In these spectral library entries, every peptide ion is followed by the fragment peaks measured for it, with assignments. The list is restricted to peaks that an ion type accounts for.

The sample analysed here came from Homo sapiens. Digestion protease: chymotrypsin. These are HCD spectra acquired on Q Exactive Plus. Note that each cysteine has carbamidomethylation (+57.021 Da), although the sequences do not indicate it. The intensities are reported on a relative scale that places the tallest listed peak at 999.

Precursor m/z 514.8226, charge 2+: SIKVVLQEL
101.07	305	immonium Q
102.06	332	immonium E
132.10	852	y(1)
173.13	905	a(2)
201.12	189	b(2)
243.13	999	y(2)-H2O
261.14	113	y(2)
320.72	75	b(6)^2
327.24	88	internal KVV
329.22	66	b(3)
371.19	208	y(3)-H2O
410.28	121	b(4)-H2O
428.29	310	b(4)
440.32	255	internal IKVV
527.36	459	b(5)
640.44	370	b(6)
751.47	88	b(7)-NH3
768.50	140	b(7)
828.51	122	y(7)
Match probability: 99%